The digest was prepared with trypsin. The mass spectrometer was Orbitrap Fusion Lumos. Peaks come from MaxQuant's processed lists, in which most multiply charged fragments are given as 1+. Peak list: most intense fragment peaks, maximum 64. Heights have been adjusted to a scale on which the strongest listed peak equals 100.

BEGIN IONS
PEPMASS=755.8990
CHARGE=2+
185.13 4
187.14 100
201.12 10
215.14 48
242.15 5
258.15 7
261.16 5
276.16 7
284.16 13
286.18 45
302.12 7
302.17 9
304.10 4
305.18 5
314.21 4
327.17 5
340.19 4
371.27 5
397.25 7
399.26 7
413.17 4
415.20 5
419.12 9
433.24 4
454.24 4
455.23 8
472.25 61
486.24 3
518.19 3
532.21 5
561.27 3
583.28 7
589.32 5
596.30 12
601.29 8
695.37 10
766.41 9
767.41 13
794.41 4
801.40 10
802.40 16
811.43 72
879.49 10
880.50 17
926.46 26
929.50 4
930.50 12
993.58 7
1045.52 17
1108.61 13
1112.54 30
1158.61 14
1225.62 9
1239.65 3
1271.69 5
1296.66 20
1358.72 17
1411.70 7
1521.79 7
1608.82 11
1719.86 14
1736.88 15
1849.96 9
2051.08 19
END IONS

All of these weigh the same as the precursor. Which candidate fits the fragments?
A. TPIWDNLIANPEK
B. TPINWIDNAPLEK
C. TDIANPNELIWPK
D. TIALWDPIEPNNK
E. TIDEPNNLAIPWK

Selected: D, TIALWDPIEPNNK. For the b and y ions, the match counts are 1 for A, 1 for B, 0 for C, 11 for D and 2 for E.

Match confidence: 0.99
Matched peaks: IA internal at 185.13, a2 at 187.14, b2 at 215.14, y2 at 261.16, b3 at 286.18, WD internal at 302.12, PIE internal at 340.19, a4 at 371.27, b4 at 399.26, y4-18 at 454.24, y4-17 at 455.23, y4 at 472.25, ALWD internal at 486.24, y5-18 at 583.28, y5 at 601.29, y7-17 at 794.41, y7 at 811.43, y8 at 926.46, y9 at 1112.54, y10 at 1225.62, y11 at 1296.66